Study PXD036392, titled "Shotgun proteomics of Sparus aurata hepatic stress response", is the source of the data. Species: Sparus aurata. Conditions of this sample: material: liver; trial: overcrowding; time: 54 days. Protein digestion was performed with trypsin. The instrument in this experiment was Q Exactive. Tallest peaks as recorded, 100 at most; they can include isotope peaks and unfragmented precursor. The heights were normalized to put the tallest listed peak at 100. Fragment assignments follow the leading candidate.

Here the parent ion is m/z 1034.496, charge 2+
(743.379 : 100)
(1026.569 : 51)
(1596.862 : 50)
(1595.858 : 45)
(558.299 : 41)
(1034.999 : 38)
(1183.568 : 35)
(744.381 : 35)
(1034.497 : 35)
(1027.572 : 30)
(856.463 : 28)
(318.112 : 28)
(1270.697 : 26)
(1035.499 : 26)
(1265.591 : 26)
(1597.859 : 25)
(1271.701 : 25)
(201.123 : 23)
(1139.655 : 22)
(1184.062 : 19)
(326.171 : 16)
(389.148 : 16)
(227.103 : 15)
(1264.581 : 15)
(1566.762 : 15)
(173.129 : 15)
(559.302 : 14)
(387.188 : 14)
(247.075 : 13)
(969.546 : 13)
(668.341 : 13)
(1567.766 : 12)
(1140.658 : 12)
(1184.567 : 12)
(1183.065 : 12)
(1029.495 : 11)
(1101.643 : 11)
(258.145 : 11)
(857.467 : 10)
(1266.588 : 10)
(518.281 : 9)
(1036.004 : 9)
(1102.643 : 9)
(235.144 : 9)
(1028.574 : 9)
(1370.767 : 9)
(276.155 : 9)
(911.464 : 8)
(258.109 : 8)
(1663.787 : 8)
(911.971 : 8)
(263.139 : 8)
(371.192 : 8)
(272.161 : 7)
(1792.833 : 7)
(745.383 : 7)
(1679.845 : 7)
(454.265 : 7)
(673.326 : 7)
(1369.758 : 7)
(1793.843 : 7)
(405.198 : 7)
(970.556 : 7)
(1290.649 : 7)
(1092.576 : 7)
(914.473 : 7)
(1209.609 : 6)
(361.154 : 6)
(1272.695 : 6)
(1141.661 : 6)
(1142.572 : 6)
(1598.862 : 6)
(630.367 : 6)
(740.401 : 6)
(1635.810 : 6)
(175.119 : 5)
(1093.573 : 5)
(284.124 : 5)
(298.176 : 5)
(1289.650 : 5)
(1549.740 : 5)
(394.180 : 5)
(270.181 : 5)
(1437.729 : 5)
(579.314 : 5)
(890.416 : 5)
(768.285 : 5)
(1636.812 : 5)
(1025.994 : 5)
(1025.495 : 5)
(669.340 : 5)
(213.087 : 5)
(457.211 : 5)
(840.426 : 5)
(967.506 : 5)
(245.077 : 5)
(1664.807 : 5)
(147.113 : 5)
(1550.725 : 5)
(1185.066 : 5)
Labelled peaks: none
Peptide: unknown
Neutral mass: 2066.977 Da